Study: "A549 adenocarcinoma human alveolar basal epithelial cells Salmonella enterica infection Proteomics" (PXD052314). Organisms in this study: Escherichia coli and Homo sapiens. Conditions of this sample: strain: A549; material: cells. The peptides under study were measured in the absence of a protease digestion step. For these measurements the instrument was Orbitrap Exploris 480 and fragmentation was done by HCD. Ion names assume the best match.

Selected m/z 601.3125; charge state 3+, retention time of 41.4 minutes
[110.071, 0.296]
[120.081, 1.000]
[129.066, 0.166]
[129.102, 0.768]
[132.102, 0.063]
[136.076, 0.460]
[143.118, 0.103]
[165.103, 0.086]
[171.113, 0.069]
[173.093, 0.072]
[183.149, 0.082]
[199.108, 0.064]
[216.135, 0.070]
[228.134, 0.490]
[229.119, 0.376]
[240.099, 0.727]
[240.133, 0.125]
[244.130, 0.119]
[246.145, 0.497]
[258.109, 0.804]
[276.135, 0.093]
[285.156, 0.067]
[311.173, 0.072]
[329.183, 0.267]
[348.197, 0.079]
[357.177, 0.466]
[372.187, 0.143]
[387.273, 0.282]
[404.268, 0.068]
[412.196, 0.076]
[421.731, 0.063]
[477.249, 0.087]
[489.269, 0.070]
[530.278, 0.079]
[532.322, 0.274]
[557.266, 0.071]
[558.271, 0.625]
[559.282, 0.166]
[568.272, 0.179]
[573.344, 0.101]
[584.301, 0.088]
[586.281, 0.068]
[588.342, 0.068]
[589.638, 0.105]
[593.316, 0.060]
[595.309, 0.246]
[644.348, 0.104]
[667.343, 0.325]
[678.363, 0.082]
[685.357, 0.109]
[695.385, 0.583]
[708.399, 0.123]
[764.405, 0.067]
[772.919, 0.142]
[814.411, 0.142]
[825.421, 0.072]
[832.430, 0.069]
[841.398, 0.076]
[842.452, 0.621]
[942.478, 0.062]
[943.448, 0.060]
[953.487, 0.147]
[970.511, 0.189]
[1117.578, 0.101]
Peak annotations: 404.268: y3; 532.322: y4; 695.385: y5; 348.197: y5(2+); 842.452: y6; 421.731: y6(2+); 970.511: y7; 1117.578: y8; 644.348: y10(2+); 708.399: y11(2+); 772.919: y12(2+); 258.109: b2; 586.281: b5; 685.357: b6; 832.430: b7; 129.102: y1-H2O; 678.363: y5-NH3; 825.421: y6-NH3; 953.487: y7-NH3; 477.249: y7-NH3(2+); 764.405: y12-NH3(2+); 240.099: b2-H2O; 568.272: b5-H2O; 667.343: b6-H2O; 814.411: b7-H2O; 942.478: b8-H2O; 943.448: b8-NH3; 595.309: prec-H2O(3+); 143.118: int. AV-CO; 171.113: int. AV; 276.135: int. FQ; 311.173: int. EKA-H2O; 329.183: int. EKA; 120.081: imm(F); 136.076: imm(Y)
Best hit: EQEKAVFQFYQRTK, probability 0.99
Modifications: none
Explained intensity: 63%
Bond coverage: 10 of 13
Protein match: Dual specificity protein phosphatase 23 (DUSP23, Q9BVJ7)
Protein positions: 137-150
Protein's organism: Homo sapiens
Neutral mass: 1800.916 Da
Residues the ladder does not order: E1-Q2, R12-K14